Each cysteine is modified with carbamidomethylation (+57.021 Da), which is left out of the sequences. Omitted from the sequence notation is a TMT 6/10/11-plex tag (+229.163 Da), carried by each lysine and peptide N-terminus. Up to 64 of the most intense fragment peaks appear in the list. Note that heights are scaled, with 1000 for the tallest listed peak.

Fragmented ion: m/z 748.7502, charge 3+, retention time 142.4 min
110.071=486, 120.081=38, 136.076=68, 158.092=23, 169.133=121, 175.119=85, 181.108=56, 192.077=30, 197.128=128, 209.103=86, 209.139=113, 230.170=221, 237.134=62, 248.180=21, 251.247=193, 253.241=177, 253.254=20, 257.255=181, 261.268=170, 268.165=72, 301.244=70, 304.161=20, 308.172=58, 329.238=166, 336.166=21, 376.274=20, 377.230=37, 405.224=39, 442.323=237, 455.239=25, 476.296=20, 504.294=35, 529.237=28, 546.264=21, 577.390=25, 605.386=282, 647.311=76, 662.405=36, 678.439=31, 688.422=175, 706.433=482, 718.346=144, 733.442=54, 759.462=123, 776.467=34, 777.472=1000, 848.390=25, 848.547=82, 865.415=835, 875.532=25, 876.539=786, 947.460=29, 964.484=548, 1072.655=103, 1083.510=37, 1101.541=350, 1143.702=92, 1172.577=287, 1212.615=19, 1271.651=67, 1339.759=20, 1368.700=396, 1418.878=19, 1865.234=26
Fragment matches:
110.071 H immonium
120.081 F immonium
136.076 Y immonium
158.092 y1-NH3+
169.133 internal VP-CO
175.119 y1+
181.108 internal AH-CO
197.128 internal VP
209.103 internal AH
209.139 internal HV-CO
230.170 cleaved tag
237.134 internal HV
268.165 internal AVP
301.244 a1+
304.161 y2+
308.172 internal VAH
329.238 b1+
405.224 internal PVAH
442.323 b2+
455.239 internal AHVF
504.294 internal PVAHV
529.237 y4-NH3+
546.264 y4+
577.390 a3+
605.386 b3+
647.311 y5+
678.439 a4+
688.422 b4-H2O+
706.433 b4+
718.346 y6+
759.462 b5-H2O+
777.472 b5+
848.390 y7-NH3+
848.547 a6+
865.415 y7+
876.539 b6+
947.460 y8-NH3+
964.484 y8+
1072.655 b8+
1101.541 y9+
1143.702 b9+
1172.577 y10+
1271.651 y11+
1368.700 y12+
Interpretation: VLYTAVPVAHVFATNQER
Probability: 0.99
Alternative assignments: none in contention
Modified residues: only the fixed ones
Chemical formula: C100[13C]4H163N26[15N]O28
Calculated monoisotopic mass: 2243.2265 Da
Precursor error: +1.0 ppm
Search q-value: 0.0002
Taxon: Mytilus galloprovincialis
Precursor neutral mass: 2243.229 Da
Stretches of unproven order: N15-Q16

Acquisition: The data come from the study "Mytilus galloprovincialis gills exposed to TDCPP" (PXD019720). In terms of species, the sample is from Mytilus galloprovincialis. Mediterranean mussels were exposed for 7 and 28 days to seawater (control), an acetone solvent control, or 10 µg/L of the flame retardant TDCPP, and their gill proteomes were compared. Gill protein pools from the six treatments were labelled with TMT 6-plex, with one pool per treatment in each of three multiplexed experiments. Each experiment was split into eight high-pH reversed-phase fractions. Recorded for this sample: run type: fraction series; material: gills; mixed conditions: control, solvent control (acetone) and TDCPP 10 µg/L at 7 and 28 days; extract: high pH reversed-phase peptide fraction; fraction: fraction 7. Digestion: trypsin. Measurements were performed with LTQ Orbitrap Elite as the instrument.